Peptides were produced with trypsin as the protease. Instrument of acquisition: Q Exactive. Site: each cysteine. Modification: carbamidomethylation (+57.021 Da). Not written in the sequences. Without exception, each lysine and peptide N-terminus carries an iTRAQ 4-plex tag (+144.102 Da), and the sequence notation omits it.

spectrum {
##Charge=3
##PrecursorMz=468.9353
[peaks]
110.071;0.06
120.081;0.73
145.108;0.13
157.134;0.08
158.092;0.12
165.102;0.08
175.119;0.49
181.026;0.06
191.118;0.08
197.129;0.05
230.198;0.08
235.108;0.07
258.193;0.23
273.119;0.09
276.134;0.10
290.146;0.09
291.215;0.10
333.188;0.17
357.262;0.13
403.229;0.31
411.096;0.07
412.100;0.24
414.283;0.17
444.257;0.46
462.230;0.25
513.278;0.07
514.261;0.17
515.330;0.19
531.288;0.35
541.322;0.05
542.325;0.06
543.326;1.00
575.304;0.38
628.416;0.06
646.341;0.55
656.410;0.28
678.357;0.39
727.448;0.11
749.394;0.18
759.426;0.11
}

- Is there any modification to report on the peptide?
  No modification to report.

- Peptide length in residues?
  11 residues in total.

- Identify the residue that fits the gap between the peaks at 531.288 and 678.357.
  Difference 147.069, in line with phenylalanine (F) (residue mass 147.068).

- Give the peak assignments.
    175.119 y1 +R
  290.146 y2 +D
  403.229 y3 +L
  531.288 y4 +Q
  678.357 y5 +F
  749.394 y6 +A
  258.193 b1 +L
  357.262 b2 +V
  414.283 b3 +G
  543.326 b4 +E
  656.410 b5 +I
  727.448 b6 +A
  158.092 y1-NH3
  273.119 y2-NH3
  513.278 y4-H2O
  514.261 y4-NH3
  230.198 a1
  515.330 a4
  628.416 a5
  276.134 FQ internal
  120.081 imm F
  145.108 whole tag

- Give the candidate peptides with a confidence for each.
  1) LVGEIAFQLDR (high)
2) IVGEIAFQLDR (very low)
Mass alone cannot separate the I and L versions.

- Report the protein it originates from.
  Speriolin (Spatc1, Q148B6), residues 334 to 344 (shared; other genes: 1).

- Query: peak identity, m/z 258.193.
  The ion b1 accounts for m/z 258.193: the first residue (L), charge 1+.